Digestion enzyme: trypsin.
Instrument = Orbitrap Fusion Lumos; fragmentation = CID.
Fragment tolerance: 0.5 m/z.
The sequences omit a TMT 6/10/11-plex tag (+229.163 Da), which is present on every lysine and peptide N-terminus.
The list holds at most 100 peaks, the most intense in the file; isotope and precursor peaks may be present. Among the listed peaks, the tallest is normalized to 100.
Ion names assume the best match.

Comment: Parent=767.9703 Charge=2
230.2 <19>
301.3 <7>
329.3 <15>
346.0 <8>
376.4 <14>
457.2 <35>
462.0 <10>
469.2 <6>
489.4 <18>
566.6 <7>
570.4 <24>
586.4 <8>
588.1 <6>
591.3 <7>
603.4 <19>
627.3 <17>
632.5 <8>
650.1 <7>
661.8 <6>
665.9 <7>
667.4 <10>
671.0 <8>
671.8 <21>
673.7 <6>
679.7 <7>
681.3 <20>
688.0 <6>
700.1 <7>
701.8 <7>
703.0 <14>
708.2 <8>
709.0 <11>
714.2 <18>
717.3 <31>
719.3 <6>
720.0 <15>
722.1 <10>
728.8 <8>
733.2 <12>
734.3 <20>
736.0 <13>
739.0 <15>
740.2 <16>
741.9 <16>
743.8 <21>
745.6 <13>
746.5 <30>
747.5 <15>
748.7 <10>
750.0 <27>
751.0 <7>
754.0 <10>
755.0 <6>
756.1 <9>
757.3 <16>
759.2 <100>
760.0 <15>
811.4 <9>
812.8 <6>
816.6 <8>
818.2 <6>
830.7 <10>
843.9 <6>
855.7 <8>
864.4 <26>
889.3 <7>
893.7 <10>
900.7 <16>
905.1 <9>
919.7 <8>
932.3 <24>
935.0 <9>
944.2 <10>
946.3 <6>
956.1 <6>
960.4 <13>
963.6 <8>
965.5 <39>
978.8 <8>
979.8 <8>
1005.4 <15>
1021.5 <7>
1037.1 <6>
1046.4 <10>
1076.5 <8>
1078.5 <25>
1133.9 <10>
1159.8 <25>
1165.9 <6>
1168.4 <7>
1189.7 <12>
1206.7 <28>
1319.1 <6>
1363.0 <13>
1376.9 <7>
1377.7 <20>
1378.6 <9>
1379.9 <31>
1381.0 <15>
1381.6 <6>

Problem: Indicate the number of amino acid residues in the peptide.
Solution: 9 amino acid residues.

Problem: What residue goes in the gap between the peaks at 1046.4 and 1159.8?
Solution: Here the gap is 113.4, a match for leucine or isoleucine (L/I) with its residue mass of 113.1.

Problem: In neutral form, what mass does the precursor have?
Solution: First m/z − 1.00728, then × 2: 1533.926 Da.

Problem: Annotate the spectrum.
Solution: 301.3 a1; 329.3 b1; 376.4 y1; 457.2 b2; 489.4 y2; 570.4 b3; 586.4 y3-NH3; 603.4 y3; 717.3 y4; 759.2 parent-H2O^2; 864.4 y5; 965.5 y6; 1046.4 b7; 1078.5 y7; 1159.8 b8; 1206.7 y8

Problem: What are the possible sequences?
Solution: VQLTFNNLK
How sure: near certain, 99%

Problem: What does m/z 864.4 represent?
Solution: The peak at m/z 864.4 is the ion y5, which here means the last 5 residues (FNNLK), charge 1+.

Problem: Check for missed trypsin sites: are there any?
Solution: Zero.

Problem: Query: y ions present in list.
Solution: y1, y2, y3, y4, y5, y6, y7 and y8.

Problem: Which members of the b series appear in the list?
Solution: b1, b2, b3, b7 and b8.